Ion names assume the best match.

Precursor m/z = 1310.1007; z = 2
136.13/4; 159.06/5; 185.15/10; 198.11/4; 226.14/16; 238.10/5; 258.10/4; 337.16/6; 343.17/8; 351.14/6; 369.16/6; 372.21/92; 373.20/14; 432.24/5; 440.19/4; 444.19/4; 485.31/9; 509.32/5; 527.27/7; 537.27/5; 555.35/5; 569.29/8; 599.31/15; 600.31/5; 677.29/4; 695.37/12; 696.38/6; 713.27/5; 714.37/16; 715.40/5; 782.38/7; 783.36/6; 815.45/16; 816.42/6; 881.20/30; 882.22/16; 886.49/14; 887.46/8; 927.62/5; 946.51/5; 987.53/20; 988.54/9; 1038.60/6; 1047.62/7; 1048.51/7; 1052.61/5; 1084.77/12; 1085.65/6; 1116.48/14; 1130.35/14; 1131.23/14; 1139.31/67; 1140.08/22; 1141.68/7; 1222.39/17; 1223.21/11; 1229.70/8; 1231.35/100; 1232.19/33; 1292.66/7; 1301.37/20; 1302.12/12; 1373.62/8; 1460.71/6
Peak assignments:
ion	m/z
y23++	1231.35
y3	372.21
y21++	1139.31
y9	987.53
precursor-H2O++	1301.37
y6	714.37
y7	815.45
y5	599.31
y10	1116.48
y3 isotope	373.20
y8	886.49
b7-H2O	695.37
y9 isotope	988.54
y4	485.31
y13	1373.62
y11	1229.70
b4	343.17
y8 isotope	887.46
b6	527.27
y7 isotope	816.42
y14	1460.71
b3-H2O	238.10
y5 isotope	600.31
b6-H2O	509.32
b7	713.27
y6 isotope	715.40
y2-NH3	258.10
b5	440.19
Candidates:
  GTPSPSWSQQCSGSLETATDNLPQK (prob. 0.99)
Chemical formula: C109H171N31O42S; Theoretical neutral mass: 2618.1919 Da; Error: -1.9 ppm; Cleavages seen: 16 of 24; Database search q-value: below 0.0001; Protein: Protein Shroom3 (Shroom3, Q9QXN0); Residues: 355-379; Residues the ladder does not order: G1-T2, P3-S4, S8-C11, G13-S14, P23-K25

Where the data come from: Organism(s): Mus musculus. Experimental condition: strain: TX1072 female embryonic stem cell line or derived clone; material: embryonic stem cell nuclear extract; extract: anti-FLAG immunoprecipitation, on-bead digest. Peptides were generated by digestion with trypsin. The measurements used Orbitrap Fusion as the mass spectrometer and HCD for fragmentation. MS2 resolution: low (0.5 m/z tolerance).